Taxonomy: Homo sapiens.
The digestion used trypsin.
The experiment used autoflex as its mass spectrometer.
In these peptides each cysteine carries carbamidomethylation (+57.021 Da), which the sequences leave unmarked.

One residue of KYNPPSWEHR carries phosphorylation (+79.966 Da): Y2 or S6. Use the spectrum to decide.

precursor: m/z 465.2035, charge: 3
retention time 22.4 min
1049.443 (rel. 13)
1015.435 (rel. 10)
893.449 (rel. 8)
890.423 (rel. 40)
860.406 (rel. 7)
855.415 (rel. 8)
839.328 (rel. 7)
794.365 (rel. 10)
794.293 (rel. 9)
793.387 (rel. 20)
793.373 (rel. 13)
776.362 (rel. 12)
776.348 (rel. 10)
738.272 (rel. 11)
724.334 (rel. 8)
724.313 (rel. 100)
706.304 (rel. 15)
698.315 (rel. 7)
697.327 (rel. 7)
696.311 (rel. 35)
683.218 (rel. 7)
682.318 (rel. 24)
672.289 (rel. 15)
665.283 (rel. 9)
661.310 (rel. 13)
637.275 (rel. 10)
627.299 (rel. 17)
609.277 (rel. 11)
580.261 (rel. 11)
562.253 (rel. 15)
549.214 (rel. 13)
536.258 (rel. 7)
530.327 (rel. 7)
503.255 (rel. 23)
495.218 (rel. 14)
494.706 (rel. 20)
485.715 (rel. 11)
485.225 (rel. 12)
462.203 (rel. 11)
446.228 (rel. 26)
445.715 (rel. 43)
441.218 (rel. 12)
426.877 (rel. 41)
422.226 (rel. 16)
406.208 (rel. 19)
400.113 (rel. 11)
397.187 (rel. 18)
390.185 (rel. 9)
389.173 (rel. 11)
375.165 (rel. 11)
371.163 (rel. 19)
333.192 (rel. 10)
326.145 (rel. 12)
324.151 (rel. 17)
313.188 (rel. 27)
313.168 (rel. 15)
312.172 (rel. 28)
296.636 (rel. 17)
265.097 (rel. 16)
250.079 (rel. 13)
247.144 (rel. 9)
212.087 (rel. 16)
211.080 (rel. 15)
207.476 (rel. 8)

Checked against b3 at 406.208, y7 2+ at 494.706 and b4 at 503.255: S6 fits, no fit for Y2. Result: site S6, KYNPPS[+79.9663]WEHR.

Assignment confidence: 0.99
Annotation: 312.172 y2, 375.165 int(YNP), 389.173 b3-NH3, 397.187 y6-H3PO4 2+, 406.208 b3, 441.218 y3, 445.715 y7-H3PO4 2+, 494.706 y7 2+, 503.255 b4, 609.277 y4-H2O, 627.299 y4, 696.311 y5-H3PO4, 793.373 y6-H3PO4, 794.293 y5, 855.415 b7-H3PO4, 890.423 y7-H3PO4